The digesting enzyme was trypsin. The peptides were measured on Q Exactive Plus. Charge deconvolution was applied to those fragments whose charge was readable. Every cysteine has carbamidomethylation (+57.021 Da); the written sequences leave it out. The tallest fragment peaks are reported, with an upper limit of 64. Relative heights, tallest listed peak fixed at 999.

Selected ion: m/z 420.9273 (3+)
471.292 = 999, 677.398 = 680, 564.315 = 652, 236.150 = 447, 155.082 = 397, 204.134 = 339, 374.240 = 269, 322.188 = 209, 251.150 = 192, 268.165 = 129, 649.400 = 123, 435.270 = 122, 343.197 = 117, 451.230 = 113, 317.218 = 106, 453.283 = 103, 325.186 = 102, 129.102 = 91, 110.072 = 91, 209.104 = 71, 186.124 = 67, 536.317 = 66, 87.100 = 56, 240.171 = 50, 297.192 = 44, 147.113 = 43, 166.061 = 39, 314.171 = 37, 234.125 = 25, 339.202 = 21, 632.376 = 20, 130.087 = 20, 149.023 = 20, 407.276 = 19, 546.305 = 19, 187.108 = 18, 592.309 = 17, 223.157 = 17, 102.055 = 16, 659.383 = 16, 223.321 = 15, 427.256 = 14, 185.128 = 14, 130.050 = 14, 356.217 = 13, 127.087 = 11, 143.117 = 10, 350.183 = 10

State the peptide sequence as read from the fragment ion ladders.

The precursor at m/z 420.9273, charge 3+, has a neutral mass of 1259.760 Da.

y series read C-terminus first; origin at water plus a proton (19.018):
y1 147.113: +128.095 = K
y2 204.134: +57.021 = G
y3 317.218: +113.084 = L/I
y4 374.240: +57.022 = G
y5 471.292: +97.052 = P
Gap between the last y ion and the whole peptide (MH+): 789.48 = residues not identified by this step

Reading the b ions from the N-terminus, with a proton (1.007) as the start:
b2 251.150: +250.143 = a gap that fits H + L/I (order open)
b3 322.188: +71.038 = A
b4 435.270: +113.082 = L/I
b5 564.315: +129.045 = E
b6 677.398: +113.083 = L/I

Joining the ladders at b 677.398 and y 471.292: 113.08 = L/I

The steps fix [gap 250.143]ALELLPGLGK, where a mass stands for residues that they leave open. Mass does not tell L from I, so L stands for either.

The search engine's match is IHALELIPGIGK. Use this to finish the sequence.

250.143 Da is IH, whose residues add up to 250.143.
Calculated mass 1259.760 Da; observed 1259.760 Da.

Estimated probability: 99%
Interpreted peaks: imm. E at 102.055; imm. H at 110.072; int(PG-CO) at 127.087; y1-H2O at 129.102; y1-NH3 at 130.087; y1 at 147.113; int(PG) at 155.082; int(AL) at 185.128; y2-H2O at 186.124; y2-NH3 at 187.108; y2 at 204.134; int(HA) at 209.104; a2 at 223.157; y5++ at 236.150; b2 at 251.150; int(IPG) at 268.165; int(ALE) at 314.171; y3 at 317.218; b3 at 322.188; int(PGIG) at 325.186; b6++ at 339.202; int(LEL) at 356.217; y4 at 374.240; a4 at 407.276; int(ALEL) at 427.256; b4 at 435.270; int(HALE) at 451.230; y5 at 471.292; a5 at 536.317; b5-H2O at 546.305; b5 at 564.315; a6 at 649.400; b6-H2O at 659.383; b6 at 677.398